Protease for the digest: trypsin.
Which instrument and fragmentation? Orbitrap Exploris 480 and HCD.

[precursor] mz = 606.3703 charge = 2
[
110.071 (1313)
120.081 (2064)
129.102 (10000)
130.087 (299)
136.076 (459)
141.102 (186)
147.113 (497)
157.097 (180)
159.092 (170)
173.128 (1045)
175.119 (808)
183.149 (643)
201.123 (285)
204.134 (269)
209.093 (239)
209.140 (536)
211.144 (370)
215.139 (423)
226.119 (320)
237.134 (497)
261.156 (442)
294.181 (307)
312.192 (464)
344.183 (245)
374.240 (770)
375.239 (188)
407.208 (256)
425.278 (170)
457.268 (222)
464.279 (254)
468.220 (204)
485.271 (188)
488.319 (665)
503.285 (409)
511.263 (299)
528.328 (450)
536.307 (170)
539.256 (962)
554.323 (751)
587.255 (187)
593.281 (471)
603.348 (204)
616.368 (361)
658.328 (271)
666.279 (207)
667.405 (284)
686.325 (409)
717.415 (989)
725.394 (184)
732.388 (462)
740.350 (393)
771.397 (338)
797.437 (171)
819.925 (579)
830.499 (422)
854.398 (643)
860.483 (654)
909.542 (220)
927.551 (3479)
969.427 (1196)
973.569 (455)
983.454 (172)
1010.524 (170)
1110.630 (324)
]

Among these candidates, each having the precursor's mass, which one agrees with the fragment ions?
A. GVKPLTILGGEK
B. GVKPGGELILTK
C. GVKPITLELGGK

C - GVKPITLELGGK.

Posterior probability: 99%
Peak labels: a2 129.10, y1-NH3 130.09, y1 147.11, b2 157.10, int PI-CO 183.15, y2 204.13, int PI 211.14, int IT 215.14, y3 261.16, int PIT-H2O 294.18, int PIT 312.19, int TLE 344.18, y4 374.24, int PITL 425.28, int ITLE 457.27, y9++ 464.28, y5-H2O 485.27, y5 503.29, y10++ 528.33, int PITLE 554.32, y6 616.37, int PITLEL 667.41, y7 717.42, y8 830.50, y9-H2O 909.54, y9 927.55
Likely co-fragmented peptide: HVSSGAFPPSTNEHLKEDLSLR/4 at m/z 606.06, with y1 175.12, b2 237.13, b5 468.22, y4 488.32, b6 539.26, y5 603.35, b7 686.33, y6 732.39, y7 860.48, y8 973.57, y9 1110.63